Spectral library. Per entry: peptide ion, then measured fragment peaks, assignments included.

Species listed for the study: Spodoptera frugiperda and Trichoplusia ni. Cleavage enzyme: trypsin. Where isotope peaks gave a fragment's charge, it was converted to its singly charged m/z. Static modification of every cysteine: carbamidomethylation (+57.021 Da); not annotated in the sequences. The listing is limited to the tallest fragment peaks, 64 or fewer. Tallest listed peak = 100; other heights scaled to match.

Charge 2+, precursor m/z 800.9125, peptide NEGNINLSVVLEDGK
120.081: 12
129.102: 23 (y1-H2O+)
130.087: 9 (y1-NH3+)
136.076: 10
147.113: 16 (y1+)
157.061: 7
171.076: 10
172.071: 14 (int(GN))
175.119: 13
181.061: 11
185.056: 12
186.123: 8 (y2-H2O+)
187.108: 8 (y2-NH3+)
197.128: 8
199.072: 26
200.139: 14 (int(NI-CO))
201.123: 8 (int(LS))
204.134: 54 (y2+)
215.139: 7 (int(LE-CO))
216.098: 69 (a2+)
226.082: 43 (b2-H2O+)
227.066: 14 (b2-NH3+)
228.134: 27 (int(NI))
240.135: 12
243.133: 7 (int(LE))
244.093: 100 (b2+)
283.104: 15 (b3-H2O+)
284.087: 13 (b3-NH3+)
285.156: 9 (int(GNI))
286.176: 17 (int(SVV))
296.088: 7
297.156: 9
301.115: 30 (b3+)
311.099: 17
319.161: 58 (y3+)
370.136: 16
380.119: 8
381.103: 9
387.162: 10 (a4+)
396.226: 20
398.130: 21 (b4-NH3+)
399.261: 10 (int(LSVV))
415.156: 44 (b4+)
430.195: 26 (y4-H2O+)
448.204: 44 (y4+)
457.229: 8 (int(VLED))
466.191: 7
483.219: 14
500.245: 9 (a5+)
511.214: 14 (b5-NH3+)
513.303: 11
528.240: 22 (b5+)
543.276: 7 (y5-H2O+)
561.288: 79 (y5+)
608.230: 8
660.356: 65 (y6+)
759.424: 25 (y7+)
846.457: 70 (y8+)
959.541: 32 (y9+)
1056.566: 17 (y10-NH3+)
1073.584: 63 (y10+)
1186.669: 17 (y11+)
1211.643: 9
1357.730: 20 (y13+)
Confidence in the match: high, 99%

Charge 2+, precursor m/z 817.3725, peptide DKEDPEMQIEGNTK
129.102: 95 (y1-H2O+)
130.086: 10 (y1-NH3+)
147.113: 18 (y1+)
171.076: 5
175.119: 6
183.149: 12
184.108: 9
189.087: 6
195.113: 7
198.124: 7
199.108: 9
209.092: 24
226.119: 58 (b2-H2O+)
226.153: 12
227.103: 19 (b2-NH3+)
230.150: 5 (y2-H2O+)
240.134: 7
244.129: 33 (b2+)
248.160: 16 (y2+)
260.106: 5 (int(MQ))
268.129: 7
284.160: 12
286.139: 11
319.198: 7
338.133: 7
342.129: 7 (int(EDP))
345.177: 5 (a3+)
355.160: 28 (b3-H2O+)
358.145: 9 (int(PEM))
362.203: 6 (y3+)
373.171: 45 (b3+)
383.156: 5
401.166: 15
419.225: 35 (y4+)
451.268: 5
453.162: 5
470.185: 6 (b4-H2O+)
471.171: 6 (b4-NH3+)
486.201: 17 (int(PEMQ))
488.198: 55 (b4+)
504.278: 8
530.255: 6 (y5-H2O+)
548.267: 31 (y5+)
599.288: 9 (int(PEMQI))
661.352: 21 (y6+)
714.294: 7 (b6+)
728.328: 6 (int(PEMQIE))
746.381: 9
772.387: 10 (y7-NH3+)
789.413: 11 (y7+)
821.455: 9
899.380: 5
920.450: 21 (y8+)
973.393: 6 (b8+)
1049.490: 8 (y9+)
1116.537: 9
1128.535: 5 (y10-H2O+)
1129.521: 13 (y10-NH3+)
1146.546: 100 (y10+)
1261.572: 21 (y11+)
1326.675: 11
1390.612: 13 (y12+)
1518.712: 5 (y13+)
1615.719: 5
Confidence in the match: high, 99%

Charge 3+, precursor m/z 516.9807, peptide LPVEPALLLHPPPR
110.072: 50 (imm(H))
120.081: 23
129.102: 7
136.076: 8
141.102: 4 (int(PA-CO))
147.113: 6
157.133: 28 (int(AL-CO))
169.097: 11 (int(PA))
169.133: 39 (int(PV-CO))
174.055: 7
174.067: 3
175.119: 19 (y1+)
183.149: 13 (a2+)
185.128: 11 (int(AL))
195.113: 3 (int(PP))
197.128: 23 (int(PV))
199.180: 5
201.123: 9 (int(VE-CO))
211.144: 11 (b2+)
229.116: 4 (int(VE))
233.132: 4
233.165: 5
233.642: 10 (y4++)
235.119: 7 (int(HP))
251.150: 3 (int(LH))
267.115: 3
272.172: 6 (y2+)
282.182: 18 (int(PAL))
288.202: 4
326.171: 14 (int(PVE))
347.229: 4
365.218: 5
367.270: 5
369.224: 15 (y3+)
373.187: 5
393.213: 6
395.265: 14 (int(PALL))
401.180: 3
439.254: 3 (b4+)
449.251: 6 (y4-NH3+)
466.277: 100 (y4+)
469.254: 4
506.301: 7
508.351: 9 (int(PALLL))
540.292: 7
603.335: 35 (y5+)
607.345: 5 (b6+)
610.368: 3
645.409: 9 (int(PALLLH))
655.319: 7
710.342: 4
716.420: 18 (y6+)
720.430: 7 (b7+)
748.406: 9
757.377: 4
829.502: 14 (y7+)
833.511: 4 (b8+)
847.475: 9
942.592: 4 (y8+)
1013.624: 5 (y9+)
1110.677: 40 (y10+)
1221.714: 14 (y11-H2O+)
1239.722: 6 (y11+)
1435.847: 5 (y13+)
Confidence in the match: high, 99%

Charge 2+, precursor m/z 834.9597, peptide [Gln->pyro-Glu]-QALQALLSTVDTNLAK
110.071: 2
120.081: 21
129.102: 8 (y1-H2O+)
130.086: 5 (y1-NH3+)
131.118: 4
133.086: 4
136.075: 5
146.060: 2
147.113: 7 (y1+)
172.108: 1 (int(QA-CO))
174.055: 11
175.119: 5
189.086: 2 (int(ST))
197.092: 2
199.180: 2
200.103: 6 (int(QA))
200.140: 1 (y2-H2O+)
201.124: 2 (y2-NH3+)
202.050: 2
215.102: 8 (int(VD))
216.099: 2 (int(TN))
218.150: 7 (y2+)
219.149: 5
228.134: 3 (int(NL))
234.145: 3
242.150: 22 (int(LQ))
243.098: 5
244.095: 4
268.165: 6 (a3+)
284.159: 1
294.182: 2
296.161: 23 (b3+)
313.187: 18 (int(ALQ))
329.182: 2 (int(TNL))
331.125: 3 (int(DTN))
331.232: 4 (y3+)
358.161: 2
396.224: 6 (a4+)
424.220: 62 (b4+)
444.211: 5 (int(DTNL))
445.274: 5 (y4+)
450.227: 1
461.166: 4
467.261: 2 (a5+)
477.243: 2 (b5-H2O+)
478.229: 5 (b5-NH3+)
495.256: 100 (b5+)
546.326: 11 (y5+)
608.339: 11 (b6+)
613.287: 3
644.322: 4 (y6-NH3+)
661.354: 12 (y6+)
695.341: 1
713.349: 1
731.358: 2
760.417: 4 (y7+)
844.444: 2 (y8-NH3+)
861.475: 8 (y8+)
948.497: 29 (y9+)
1044.566: 1 (y10-NH3+)
1061.585: 21 (y10+)
1082.653: 3
1174.674: 6 (y11+)
1245.692: 3 (y12+)
Confidence in the match: high, 99%

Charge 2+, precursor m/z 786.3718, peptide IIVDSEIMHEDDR
110.072: 13 (imm(H))
120.081: 6
136.076: 16
164.034: 5
173.129: 5
175.119: 49 (y1+)
181.061: 26
185.165: 7
198.087: 5
199.072: 15 (int(SE-H2O))
199.181: 100 (a2+)
216.098: 61
217.082: 6 (int(SE))
227.175: 68 (b2+)
230.077: 5
252.130: 7
268.094: 8
285.119: 6
285.155: 5
286.102: 6
288.203: 15
290.145: 51 (y2+)
302.097: 9
303.130: 12
313.113: 6
313.150: 14
328.186: 5 (int(IVD))
375.224: 5
405.174: 7 (y3+)
412.219: 10
413.167: 6
417.178: 5
445.194: 6 (int(DSEI))
470.152: 5
505.188: 5
526.248: 6
534.215: 12 (y4+)
544.262: 5
554.236: 5
571.322: 9
623.754: 6 (y10++)
635.319: 9
639.331: 5 (b6-H2O+)
643.318: 23
671.272: 27 (y5+)
741.424: 26
802.313: 38 (y6+)
805.423: 26
854.510: 10
915.398: 27 (y7+)
918.509: 9
991.571: 12
1044.442: 10 (y8+)
1055.568: 5
1131.474: 43 (y9+)
1138.609: 5
1246.496: 41 (y10+)
1312.687: 5
1343.741: 28
1345.562: 73 (y11+)
1407.740: 65
1458.653: 8 (y12+)
1471.740: 28
1474.733: 5
Confidence in the match: high, 99%